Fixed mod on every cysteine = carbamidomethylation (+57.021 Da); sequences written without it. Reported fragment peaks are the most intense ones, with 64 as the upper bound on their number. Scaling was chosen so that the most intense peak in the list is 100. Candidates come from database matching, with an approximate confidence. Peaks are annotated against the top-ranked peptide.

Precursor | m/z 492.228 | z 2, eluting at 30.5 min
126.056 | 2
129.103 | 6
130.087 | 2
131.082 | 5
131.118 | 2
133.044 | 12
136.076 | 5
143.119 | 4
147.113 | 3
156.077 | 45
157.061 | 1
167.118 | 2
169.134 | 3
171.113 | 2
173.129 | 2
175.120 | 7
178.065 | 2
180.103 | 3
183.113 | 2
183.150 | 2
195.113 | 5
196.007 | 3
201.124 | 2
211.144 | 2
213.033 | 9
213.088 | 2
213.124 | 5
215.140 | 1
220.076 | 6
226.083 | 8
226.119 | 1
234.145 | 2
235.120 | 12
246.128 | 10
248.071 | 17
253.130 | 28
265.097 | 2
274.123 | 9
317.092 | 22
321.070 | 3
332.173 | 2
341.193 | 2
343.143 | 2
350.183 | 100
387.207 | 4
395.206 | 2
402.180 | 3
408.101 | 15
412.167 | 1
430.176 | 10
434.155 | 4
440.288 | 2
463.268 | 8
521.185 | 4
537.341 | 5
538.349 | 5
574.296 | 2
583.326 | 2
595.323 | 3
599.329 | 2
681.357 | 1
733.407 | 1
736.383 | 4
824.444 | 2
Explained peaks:
mz,ion
156.077,y1 +H
253.130,y2 +P
350.183,y3 +P
463.268,y4 +I
736.383,y6 +CL
248.071,b2 +SC
408.101,b3 +C
521.185,b4 +L
235.120,y2-H2O
332.173,y3-H2O
220.076,a2
167.118,int PP-CO
183.150,int IP-CO
195.113,int PP
211.144,int IP
246.128,int CL-CO
274.123,int CL
321.070,int CC
387.207,int CLI
434.155,int CCL
133.044,Imm-C(cam)
Matches: {"SCCLIPPH": "99%"}
Mods: only the fixed ones
Molecular formula: C41H66N12O12S2
Share of listed intensity explained: 66%
Bonds covered: 6 of 7
From protein: Gamma-crystallin B (CRYGB, P07316)
Protein positions: 78-85
Neutral mass: 982.441 Da
Order taken from the database: S1-C2

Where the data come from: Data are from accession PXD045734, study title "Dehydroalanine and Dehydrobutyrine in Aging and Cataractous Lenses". The sample under study is from Homo sapiens. Sample details: material: lens fiber cells; extract: urea-insoluble fraction; lens region: outer nucleus. Proteolysis: trypsin. MS instrument: Q Exactive | fragmentation: HCD.